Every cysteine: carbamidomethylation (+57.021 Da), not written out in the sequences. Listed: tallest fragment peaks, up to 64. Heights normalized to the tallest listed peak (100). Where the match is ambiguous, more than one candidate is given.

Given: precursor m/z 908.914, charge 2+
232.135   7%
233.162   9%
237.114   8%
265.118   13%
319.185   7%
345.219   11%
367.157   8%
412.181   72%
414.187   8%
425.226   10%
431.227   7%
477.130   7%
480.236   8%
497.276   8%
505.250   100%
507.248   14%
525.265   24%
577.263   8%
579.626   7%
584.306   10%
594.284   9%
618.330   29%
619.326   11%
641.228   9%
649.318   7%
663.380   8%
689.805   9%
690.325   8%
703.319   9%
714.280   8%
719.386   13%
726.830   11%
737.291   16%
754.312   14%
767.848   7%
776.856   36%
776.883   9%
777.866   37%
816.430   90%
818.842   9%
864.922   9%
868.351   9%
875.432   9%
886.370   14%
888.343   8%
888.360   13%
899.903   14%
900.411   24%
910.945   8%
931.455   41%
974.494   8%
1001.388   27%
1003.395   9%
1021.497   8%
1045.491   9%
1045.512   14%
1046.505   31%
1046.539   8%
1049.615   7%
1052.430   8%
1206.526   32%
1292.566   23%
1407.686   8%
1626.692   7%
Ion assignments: 232.135 is y2 +GR, 345.219 is y3 +L, 505.250 is y4 +C, 618.330 is y5 +I, 719.386 is y6 +T, 816.430 is y7 +P, 931.455 is y8 +D, 1045.512 is y9 +N, 1292.566 is y11 +SC, 703.319 is y12 2+ +L, 776.856 is y13 2+ +F, 265.118 is b2 +TY, 412.181 is b3 +F, 525.265 is b4 +L, 886.370 is b7 +SCN, 1001.388 is b8 +D, 767.848 is y13-H2O 2+, 507.248 is b4-H2O, 594.284 is b5-H2O, 754.312 is b6-H2O, 868.351 is b7-H2O, 899.903 is precursor-H2O 2+, 900.411 is precursor-NH3 2+
Possible peptides:
1. TYFLSCNDPTICLGR - 0.99
Formula: C78H121N21O25S2
Theoretical neutral mass: 1815.8284 Da
Explained intensity: 59%
Backbone bonds with an ion: 11 of 14
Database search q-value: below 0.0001
Neutral mass: 1815.813 Da
Stretches of unproven order: T1-Y2, S5-C6, G14-R15

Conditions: The digestion used trypsin. MS/MS acquired on timsTOF Pro.